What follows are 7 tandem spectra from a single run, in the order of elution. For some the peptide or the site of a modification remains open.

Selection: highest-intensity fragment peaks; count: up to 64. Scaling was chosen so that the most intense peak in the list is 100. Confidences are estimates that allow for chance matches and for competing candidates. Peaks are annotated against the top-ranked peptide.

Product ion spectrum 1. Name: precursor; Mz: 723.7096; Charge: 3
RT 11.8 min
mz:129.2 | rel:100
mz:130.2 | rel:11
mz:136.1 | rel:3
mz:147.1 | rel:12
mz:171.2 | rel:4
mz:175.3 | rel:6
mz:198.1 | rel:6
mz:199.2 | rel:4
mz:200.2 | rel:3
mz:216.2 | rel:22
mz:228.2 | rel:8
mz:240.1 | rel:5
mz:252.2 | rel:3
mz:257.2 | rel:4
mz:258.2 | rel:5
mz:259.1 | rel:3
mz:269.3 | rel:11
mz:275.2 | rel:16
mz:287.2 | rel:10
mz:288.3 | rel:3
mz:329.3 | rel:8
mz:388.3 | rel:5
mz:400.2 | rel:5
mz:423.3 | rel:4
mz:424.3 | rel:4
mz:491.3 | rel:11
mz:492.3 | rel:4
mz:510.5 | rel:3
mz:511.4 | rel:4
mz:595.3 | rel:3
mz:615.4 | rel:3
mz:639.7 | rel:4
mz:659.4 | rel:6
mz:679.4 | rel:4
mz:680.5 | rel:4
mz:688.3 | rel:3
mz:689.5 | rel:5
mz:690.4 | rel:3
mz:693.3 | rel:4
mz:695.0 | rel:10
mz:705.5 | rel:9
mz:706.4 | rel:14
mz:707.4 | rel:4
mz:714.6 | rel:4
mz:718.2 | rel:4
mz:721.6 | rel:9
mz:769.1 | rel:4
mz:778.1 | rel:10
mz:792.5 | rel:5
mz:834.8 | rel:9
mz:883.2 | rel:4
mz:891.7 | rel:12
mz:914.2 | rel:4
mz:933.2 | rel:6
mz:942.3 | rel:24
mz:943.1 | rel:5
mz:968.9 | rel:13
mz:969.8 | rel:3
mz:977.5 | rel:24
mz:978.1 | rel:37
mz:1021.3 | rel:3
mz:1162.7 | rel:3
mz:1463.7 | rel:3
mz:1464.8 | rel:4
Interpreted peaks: no assignments
Assignment: unknown
Observed mass: 2168.107 Da

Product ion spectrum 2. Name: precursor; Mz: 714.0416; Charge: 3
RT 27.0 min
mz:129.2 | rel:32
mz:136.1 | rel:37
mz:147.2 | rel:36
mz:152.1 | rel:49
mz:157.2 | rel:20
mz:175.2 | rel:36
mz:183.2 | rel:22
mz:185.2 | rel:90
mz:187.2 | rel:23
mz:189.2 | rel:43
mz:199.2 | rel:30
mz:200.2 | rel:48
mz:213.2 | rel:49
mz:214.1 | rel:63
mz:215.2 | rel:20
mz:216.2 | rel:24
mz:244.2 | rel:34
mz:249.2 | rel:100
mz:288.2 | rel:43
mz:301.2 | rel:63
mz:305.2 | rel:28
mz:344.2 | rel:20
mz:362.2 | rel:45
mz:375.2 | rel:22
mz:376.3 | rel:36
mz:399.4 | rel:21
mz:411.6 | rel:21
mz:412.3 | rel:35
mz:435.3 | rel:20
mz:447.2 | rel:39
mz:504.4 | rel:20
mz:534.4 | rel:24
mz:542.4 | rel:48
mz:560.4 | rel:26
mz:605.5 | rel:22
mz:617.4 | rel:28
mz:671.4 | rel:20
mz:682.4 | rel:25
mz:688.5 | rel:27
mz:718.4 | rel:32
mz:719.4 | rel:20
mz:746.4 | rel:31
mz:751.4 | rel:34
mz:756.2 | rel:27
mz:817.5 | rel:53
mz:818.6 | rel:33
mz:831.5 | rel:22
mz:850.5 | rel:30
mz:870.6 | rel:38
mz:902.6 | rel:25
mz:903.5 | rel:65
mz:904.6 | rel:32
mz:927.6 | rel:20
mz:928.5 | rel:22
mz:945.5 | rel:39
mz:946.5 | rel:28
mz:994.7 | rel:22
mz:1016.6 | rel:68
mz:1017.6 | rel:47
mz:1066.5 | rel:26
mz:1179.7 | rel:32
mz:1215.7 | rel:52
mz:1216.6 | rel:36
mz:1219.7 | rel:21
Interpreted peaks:
* 175.2 = y1
* 682.4 = y5
* 1219.7 = y10
* 756.2 = y12^2+
* 870.6 = y14^2+
* 189.2 = b2
* 288.2 = b3
* 157.2 = y1-H2O
* 399.4 = y3-H2O
* 903.5 = b8-H2O
* 671.4 = b12-H2O^2+
* 136.1 = imm. Y
* 904.6 = b8-H2O isotope
Assignment: MGVITQYQSHTLVQHIQ(deam)R [doubtful]; else MGVITQYQSHTLVQ(deam)HIQR [doubtful]
The peaks do not settle the modification site.
Observed mass: 2139.103 Da

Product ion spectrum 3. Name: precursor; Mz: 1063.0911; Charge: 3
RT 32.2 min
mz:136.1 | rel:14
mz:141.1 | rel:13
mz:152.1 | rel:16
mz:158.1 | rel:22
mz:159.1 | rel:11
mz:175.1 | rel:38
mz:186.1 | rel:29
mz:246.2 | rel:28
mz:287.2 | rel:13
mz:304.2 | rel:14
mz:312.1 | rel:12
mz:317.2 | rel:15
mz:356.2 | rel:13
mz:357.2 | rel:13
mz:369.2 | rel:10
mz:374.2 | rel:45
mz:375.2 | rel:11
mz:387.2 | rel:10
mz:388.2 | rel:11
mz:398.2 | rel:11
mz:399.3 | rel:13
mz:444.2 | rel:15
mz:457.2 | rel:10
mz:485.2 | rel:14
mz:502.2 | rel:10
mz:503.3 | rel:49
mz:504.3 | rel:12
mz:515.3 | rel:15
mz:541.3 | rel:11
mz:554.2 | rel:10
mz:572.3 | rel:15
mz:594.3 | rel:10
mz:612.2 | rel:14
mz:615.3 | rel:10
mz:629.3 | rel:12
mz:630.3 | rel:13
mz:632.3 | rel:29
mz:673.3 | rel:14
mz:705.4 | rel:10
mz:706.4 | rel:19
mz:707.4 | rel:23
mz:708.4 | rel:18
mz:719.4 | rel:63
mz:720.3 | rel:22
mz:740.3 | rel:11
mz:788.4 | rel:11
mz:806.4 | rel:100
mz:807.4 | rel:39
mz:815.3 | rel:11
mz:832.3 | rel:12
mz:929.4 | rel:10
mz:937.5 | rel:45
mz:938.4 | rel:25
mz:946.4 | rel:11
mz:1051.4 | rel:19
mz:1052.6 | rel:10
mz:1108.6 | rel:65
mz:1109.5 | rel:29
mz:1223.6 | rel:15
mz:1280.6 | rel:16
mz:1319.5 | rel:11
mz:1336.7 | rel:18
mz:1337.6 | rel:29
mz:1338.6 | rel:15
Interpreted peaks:
* 175.1 = y1
* 246.2 = y2
* 374.2 = y3
* 503.3 = y4
* 632.3 = y5
* 719.4 = y6
* 806.4 = y7
* 937.5 = y8
* 1051.4 = y9
* 1108.6 = y10
* 1223.6 = y11
* 1280.6 = y12
* 1337.6 = y13
* 186.1 = b2
* 387.2 = b4
* 502.2 = b5
* 832.3 = b9
* 615.3 = y5-NH3
* 788.4 = y7-H2O
* 1319.5 = y13-H2O
* 369.2 = b4-H2O
* 541.3 = b6-H2O
* 629.3 = b7-NH3
* 815.3 = b9-NH3
* 158.1 = a2 or y1-NH3
* 485.2 = b5-NH3 or y4-H2O
* 375.2 = y3 isotope
* 504.3 = y4 isotope
* 720.3 = y6 isotope
* 807.4 = y7 isotope
* 938.4 = y8 isotope
* 1052.6 = y9 isotope
* 1109.5 = y10 isotope
* 1338.6 = y13 isotope
Assignment: NASNDGSEGMLGAGTGMDANGGN(deam)GNMSSEEQAR [fairly confident]; else NASNDGSEGMLGAGTGMDANGGNGN(deam)MSSEEQAR [doubtful]
The peaks do not settle the modification site.
Bonds covered: 17 of 32
From protein: Peptidoglycan-associated lipoprotein (pal, P0A913)
Observed mass: 3186.251 Da

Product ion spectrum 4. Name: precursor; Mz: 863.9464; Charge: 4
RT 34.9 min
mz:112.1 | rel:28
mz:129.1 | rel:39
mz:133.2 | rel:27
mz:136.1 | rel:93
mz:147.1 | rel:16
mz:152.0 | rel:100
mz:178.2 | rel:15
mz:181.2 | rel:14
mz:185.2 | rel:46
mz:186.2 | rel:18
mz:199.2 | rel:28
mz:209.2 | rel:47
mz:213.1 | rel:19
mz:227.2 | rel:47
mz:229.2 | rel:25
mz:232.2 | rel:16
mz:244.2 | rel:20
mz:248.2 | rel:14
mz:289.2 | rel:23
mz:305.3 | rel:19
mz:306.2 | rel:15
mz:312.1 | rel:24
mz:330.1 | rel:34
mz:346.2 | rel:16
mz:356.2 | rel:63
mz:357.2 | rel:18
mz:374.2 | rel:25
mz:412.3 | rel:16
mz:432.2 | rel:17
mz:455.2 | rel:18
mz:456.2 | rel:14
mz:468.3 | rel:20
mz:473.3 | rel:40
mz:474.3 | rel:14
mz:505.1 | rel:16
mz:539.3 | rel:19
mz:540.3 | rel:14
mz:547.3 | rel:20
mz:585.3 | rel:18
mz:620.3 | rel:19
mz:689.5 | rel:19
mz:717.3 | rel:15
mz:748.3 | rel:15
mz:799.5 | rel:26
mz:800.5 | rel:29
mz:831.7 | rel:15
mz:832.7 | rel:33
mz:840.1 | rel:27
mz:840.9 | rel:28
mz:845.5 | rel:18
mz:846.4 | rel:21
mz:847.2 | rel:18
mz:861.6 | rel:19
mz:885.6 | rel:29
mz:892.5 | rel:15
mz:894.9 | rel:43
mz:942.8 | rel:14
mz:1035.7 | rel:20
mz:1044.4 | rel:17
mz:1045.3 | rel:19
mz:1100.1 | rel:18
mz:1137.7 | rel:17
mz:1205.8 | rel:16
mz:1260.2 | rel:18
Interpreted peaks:
* 473.3 = y4
* 209.2 = b2
* 356.2 = b3
* 585.3 = b5
* 505.1 = b9^2+
* 892.5 = b8-NH3
* 181.2 = a2
* 229.2 = b4^2+ or y2-H2O
* 455.2 = y4-H2O or b8^2+
* 894.9 = b25^3+ or y17-H2O^2+
* 136.1 = imm. Y
* 357.2 = b3 isotope
* 474.3 = y4 isotope
Assignment: AHFTKPNIVIKPNANSRPTGDTTGYLANPEEV at M+1 [tentative]; else AHFTKPNIVIKPN(deam)ANSRPTGDTTGYLANPEEV [doubtful]; else AHFTKPNIVIKPNAN(deam)SRPTGDTTGYLANPEEV [doubtful]; else AHFTKPN(deam)IVIKPNANSRPTGDTTGYLANPEEV [doubtful]
Observed mass: 3451.756 Da (M+1 peak)

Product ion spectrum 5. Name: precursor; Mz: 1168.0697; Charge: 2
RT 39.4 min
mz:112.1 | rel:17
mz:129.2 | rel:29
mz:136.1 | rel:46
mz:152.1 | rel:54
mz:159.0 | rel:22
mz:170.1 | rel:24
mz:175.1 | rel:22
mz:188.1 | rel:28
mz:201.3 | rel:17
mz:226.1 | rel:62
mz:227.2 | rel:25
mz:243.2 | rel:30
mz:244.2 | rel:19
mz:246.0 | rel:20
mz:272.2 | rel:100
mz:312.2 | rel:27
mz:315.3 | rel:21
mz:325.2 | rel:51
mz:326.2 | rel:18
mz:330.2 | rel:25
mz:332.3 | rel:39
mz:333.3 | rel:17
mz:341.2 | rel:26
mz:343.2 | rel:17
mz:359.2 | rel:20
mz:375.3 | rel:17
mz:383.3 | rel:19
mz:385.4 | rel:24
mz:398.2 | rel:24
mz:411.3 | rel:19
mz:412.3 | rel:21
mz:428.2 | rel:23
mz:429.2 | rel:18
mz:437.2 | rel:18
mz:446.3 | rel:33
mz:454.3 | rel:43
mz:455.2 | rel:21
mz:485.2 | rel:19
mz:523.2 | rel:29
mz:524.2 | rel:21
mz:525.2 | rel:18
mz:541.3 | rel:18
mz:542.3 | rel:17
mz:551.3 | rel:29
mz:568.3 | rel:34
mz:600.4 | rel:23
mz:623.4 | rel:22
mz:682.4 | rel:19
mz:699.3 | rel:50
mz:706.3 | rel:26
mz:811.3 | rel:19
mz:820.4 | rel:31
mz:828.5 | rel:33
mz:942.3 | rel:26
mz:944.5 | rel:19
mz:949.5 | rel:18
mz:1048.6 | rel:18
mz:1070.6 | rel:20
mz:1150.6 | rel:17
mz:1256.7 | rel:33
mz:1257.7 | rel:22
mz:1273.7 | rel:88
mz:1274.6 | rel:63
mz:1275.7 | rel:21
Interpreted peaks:
* 332.3 = y3
* 446.3 = y4
* 159.0 = b2
* 272.2 = b3
* 385.4 = b4
* 1256.7 = b14
* 129.2 = y1-H2O
* 315.3 = y3-NH3
* 428.2 = y4-H2O
* 454.3 = b5-H2O
* 541.3 = b6-H2O
* 699.3 = b8-H2O
* 1257.7 = b14 isotope
Assignment: TGLLSSSAASGVPQM(ox)ENLENKGQ at M+1 [fairly confident]
Bonds covered: 6 of 22
From protein: Argininosuccinate synthase (argG, Q8X9M0)
Observed mass: 2334.125 Da (M+1 peak)

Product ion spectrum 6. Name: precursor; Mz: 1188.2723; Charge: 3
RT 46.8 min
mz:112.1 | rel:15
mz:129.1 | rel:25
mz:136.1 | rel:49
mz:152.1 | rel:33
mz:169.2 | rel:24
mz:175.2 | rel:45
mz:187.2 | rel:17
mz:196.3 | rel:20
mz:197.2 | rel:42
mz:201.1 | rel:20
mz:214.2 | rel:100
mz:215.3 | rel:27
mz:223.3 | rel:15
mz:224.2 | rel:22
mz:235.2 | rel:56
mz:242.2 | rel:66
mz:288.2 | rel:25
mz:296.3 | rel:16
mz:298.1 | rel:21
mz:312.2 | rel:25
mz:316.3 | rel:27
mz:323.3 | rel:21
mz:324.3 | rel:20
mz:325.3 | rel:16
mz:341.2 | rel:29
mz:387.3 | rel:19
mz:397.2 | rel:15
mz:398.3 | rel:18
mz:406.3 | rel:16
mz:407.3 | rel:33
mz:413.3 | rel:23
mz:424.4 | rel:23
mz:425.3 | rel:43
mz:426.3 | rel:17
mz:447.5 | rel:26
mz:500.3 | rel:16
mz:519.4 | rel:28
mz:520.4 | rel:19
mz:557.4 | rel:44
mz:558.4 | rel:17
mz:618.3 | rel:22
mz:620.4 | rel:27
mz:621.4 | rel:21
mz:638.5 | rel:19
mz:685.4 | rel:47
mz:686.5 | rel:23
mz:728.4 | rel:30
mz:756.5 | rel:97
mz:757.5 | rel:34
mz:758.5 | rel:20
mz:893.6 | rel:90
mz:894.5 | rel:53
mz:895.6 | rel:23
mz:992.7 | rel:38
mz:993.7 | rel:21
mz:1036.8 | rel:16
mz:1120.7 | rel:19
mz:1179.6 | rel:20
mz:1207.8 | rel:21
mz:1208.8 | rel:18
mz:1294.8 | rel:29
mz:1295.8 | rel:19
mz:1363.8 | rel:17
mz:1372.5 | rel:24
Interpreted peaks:
* 175.2 = y1
* 288.2 = y2
* 387.3 = y3
* 500.3 = y4
* 557.4 = y5
* 685.4 = y6
* 756.5 = y7
* 893.6 = y8
* 447.5 = y8^2+
* 992.7 = y9
* 1120.7 = y10
* 1207.8 = y11
* 1294.8 = y12
* 1372.5 = y26^2+
* 242.2 = b2
* 341.2 = b3
* 224.2 = b2-H2O
* 323.3 = b3-H2O
* 424.4 = b4-H2O
* 425.3 = b4-NH3
* 638.5 = b6-H2O
* 214.2 = a2
* 136.1 = imm. Y
* 426.3 = b4-NH3 isotope
* 558.4 = y5 isotope
* 686.5 = y6 isotope
* 757.5 = y7 isotope
* 894.5 = y8 isotope
* 993.7 = y9 isotope
* 1208.8 = y11 isotope
* 1295.8 = y12 isotope
Assignment: QIVTLTYPHIGNVGTNDADEESSQVHAQGLVIR at M+1 [leaning]
Observed mass: 3561.795 Da (M+1 peak)

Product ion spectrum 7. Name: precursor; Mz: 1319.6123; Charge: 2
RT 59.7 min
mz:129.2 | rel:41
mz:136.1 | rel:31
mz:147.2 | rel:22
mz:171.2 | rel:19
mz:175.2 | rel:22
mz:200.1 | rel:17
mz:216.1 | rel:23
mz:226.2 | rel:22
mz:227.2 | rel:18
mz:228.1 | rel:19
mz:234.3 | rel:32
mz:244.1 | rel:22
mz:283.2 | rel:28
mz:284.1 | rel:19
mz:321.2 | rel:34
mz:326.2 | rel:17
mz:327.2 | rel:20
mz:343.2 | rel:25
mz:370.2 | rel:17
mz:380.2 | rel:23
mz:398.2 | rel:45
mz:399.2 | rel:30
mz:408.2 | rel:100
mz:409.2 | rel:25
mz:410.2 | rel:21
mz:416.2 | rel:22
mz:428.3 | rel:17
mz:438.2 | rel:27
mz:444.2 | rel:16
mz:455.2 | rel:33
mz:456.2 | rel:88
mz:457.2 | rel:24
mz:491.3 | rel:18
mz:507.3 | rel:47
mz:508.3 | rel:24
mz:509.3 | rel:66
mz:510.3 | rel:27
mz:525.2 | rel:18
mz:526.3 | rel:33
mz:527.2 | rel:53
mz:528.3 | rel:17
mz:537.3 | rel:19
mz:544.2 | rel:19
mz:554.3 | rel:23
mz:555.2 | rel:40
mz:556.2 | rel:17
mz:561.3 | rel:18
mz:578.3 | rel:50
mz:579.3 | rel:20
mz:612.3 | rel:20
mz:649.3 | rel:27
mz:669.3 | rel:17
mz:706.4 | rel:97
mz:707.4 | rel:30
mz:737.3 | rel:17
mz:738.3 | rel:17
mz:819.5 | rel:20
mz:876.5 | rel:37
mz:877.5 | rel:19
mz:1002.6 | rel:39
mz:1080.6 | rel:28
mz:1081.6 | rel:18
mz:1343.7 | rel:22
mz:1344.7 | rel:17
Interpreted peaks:
* 147.2 = y1
* 234.3 = y2
* 321.2 = y3
* 408.2 = y4
* 507.3 = y5
* 578.3 = y6
* 649.3 = y7
* 706.4 = y8
* 819.5 = y9
* 876.5 = y10
* 1080.6 = y12
* 244.1 = b2
* 416.2 = b4
* 129.2 = y1-H2O
* 561.3 = y6-NH3
* 226.2 = b2-H2O
* 283.2 = b3-H2O
* 398.2 = b4-H2O
* 455.2 = b5-H2O
* 456.2 = b5-NH3
* 554.3 = b6-H2O
* 555.2 = b6-NH3
* 612.3 = b7-NH3
* 669.3 = b8-NH3
* 544.2 = a6
* 216.1 = a2 or y2-H2O
* 136.1 = imm. Y
* 409.2 = y4 isotope
* 457.2 = b5-NH3 isotope
* 556.2 = b6-NH3 isotope
* 579.3 = y6 isotope
* 707.4 = y8 isotope
* 877.5 = y10 isotope
* 1081.6 = y12 isotope
Assignment: QN(deam)GDGVGGSITYDYEGFGIGAAVSSSK at M+1 [fairly confident]; else Q(deam)NGDGVGGSITYDYEGFGIGAAVSSSK at M+1 [doubtful]
Bonds covered: 13 of 26
From protein: Outer membrane porin C (ompC, Q8XE41)
Observed mass: 2637.210 Da (M+1 peak)

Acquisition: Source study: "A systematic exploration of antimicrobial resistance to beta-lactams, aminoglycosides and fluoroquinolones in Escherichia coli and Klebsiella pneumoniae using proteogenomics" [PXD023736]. Taxon: Escherichia coli. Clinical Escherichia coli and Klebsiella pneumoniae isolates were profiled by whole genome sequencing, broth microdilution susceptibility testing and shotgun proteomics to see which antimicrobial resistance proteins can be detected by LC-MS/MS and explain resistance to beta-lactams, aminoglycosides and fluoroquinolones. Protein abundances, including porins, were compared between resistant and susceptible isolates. Overnight Mueller-Hinton II broth cultures pelleted; lysis in deoxycholate buffer with heat and sonication, reduction, alkylation, acetone precipitation, trypsin digestion; nano-LC C18 90-min gradient, Orbitrap Fusion Lumos DDA, HCD with ion trap MS/MS. Experimental condition: material: cell pellet; medium: Mueller-Hinton II broth; time: overnight culture. Digestion of the proteins employed trypsin. Instrument used: Orbitrap Fusion Lumos. Fragmentation used: HCD. Fragments were measured at unit resolution, so match them within 0.5 m/z.